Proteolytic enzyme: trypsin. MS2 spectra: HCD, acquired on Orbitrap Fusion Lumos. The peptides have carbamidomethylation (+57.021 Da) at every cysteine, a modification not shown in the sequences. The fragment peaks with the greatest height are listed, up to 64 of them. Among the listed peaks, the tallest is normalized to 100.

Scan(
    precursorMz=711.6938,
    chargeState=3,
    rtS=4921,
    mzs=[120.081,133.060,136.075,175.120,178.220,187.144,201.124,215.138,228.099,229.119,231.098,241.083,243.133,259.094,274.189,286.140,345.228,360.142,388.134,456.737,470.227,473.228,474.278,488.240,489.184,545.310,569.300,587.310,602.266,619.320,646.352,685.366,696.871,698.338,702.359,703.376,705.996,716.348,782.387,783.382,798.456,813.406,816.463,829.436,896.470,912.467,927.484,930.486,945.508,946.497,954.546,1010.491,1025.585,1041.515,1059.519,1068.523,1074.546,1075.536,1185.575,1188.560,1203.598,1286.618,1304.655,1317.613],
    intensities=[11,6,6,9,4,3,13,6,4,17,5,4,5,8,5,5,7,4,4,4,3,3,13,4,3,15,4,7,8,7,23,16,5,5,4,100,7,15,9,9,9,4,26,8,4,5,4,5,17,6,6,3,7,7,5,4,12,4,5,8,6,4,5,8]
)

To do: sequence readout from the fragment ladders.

The precursor has m/z 711.6938 and charge 3+, which gives a neutral mass of 2132.060 Da.

y ions, from the C-terminus, starting at water plus a proton (19.018):
y1 175.120: +156.102 = R
y2 274.189: +99.069 = V
y3 345.228: +71.039 = A
y4 474.278: +129.050 = E
y5 545.310: +71.032 = A
y6 646.352: +101.042 = T
y7 703.376: +57.024 = G
y8 816.463: +113.087 = L/I
y9 945.508: +129.045 = E
y10 1074.546: +129.038 = E
y11 1203.598: +129.052 = E
y12 1304.655: +101.057 = T
Gap between the last y ion and the whole peptide (MH+): 828.41 = residues left unassigned

b ions: N-terminus first, starting mass one proton (1.007):
b2 229.119: +228.112 = a gap that could be D + L/I, or E + V, or M + P
b(n) 587.310: +358.191 = residues left unassigned
b(n) 716.348: +129.038 = E
b(n) 829.436: +113.088 = L/I
b(n) 930.486: +101.050 = T
b(n) 1059.519: +129.033 = E
b(n) 1188.560: +129.041 = E
b(n) 1317.613: +129.053 = E

Sequence with mass gaps: {228.112}{358.191}ELTEEELGTAEAVR. I and L are not distinguished.

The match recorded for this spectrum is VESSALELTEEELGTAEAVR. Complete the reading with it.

228.112: VE, 228.111 by calculation
358.191: SSAL, 358.185 by calculation
Whole peptide: calculated 2132.048 Da, measured 2132.060.

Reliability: 99%
Interpreted peaks: 175.120 is y1+; 274.189 is y2+; 345.228 is y3+; 474.278 is y4+; 545.310 is y5+; 646.352 is y6+; 703.376 is y7+; 816.463 is y8+; 945.508 is y9+; 1074.546 is y10+; 1203.598 is y11+; 1304.655 is y12+; 229.119 is b2+; 587.310 is b6+; 716.348 is b7+; 829.436 is b8+; 930.486 is b9+; 1059.519 is b10+; 1188.560 is b11+; 1317.613 is b12+; 685.366 is y7-H2O+; 798.456 is y8-H2O+; 927.484 is y9-H2O+; 1185.575 is y11-H2O+; 1286.618 is y12-H2O+; 569.300 is b6-H2O+; 698.338 is b7-H2O+; 912.467 is b9-H2O+; 1041.515 is b10-H2O+; 201.124 is a2+; 187.144 is int(LT-CO); 215.138 is int(LT); 231.098 is int(TE); 241.083 is int(EE-H2O); 243.133 is int(LE); 259.094 is int(EE); 360.142 is int(TEE); 388.134 is int(EEE); 473.228 is int(ELTE); 489.184 is int(TEEE)